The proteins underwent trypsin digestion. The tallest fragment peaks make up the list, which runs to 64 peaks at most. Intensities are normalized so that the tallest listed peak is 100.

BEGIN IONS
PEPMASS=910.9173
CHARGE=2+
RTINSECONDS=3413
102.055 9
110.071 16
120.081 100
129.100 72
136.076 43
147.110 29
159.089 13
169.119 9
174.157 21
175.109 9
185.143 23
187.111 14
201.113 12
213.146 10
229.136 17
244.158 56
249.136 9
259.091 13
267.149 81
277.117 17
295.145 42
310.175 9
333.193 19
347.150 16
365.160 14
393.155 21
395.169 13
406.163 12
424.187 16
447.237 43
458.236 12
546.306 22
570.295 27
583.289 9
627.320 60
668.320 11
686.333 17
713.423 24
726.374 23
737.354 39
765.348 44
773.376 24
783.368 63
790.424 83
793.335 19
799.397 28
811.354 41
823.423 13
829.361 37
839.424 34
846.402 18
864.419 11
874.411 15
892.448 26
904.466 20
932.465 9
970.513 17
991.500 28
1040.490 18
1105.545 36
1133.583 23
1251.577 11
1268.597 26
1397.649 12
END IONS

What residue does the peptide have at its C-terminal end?
K, that is, lysine.

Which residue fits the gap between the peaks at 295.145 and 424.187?
Observed difference: 129.042. Matching residue: glutamate (E). Residue mass: 129.043.

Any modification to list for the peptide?
Nope.

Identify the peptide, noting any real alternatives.
FFEEYNSNPFVNWK
Confidence: very high

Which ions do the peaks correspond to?
  147.110 y1
  333.193 y2
  447.237 y3
  546.306 y4
  790.424 y6
  904.466 y7
  991.500 y8
  1105.545 y9
  1268.597 y10
  1397.649 y11
  295.145 b2
  424.187 b3
  1251.577 y10-NH3
  267.149 a2
  406.163 internal FEE
  102.055 imm. E
  120.081 imm. F
  136.076 imm. Y
  159.089 imm. W

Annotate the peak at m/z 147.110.
Ion: y1. m/z: 147.110. Corresponds to the last residue (K), charge 1+.

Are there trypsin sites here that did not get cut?
Zero.

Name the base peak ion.
m/z 120.081, ion imm. F, the immonium ion of phenylalanine.

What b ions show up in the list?
b2 and b3.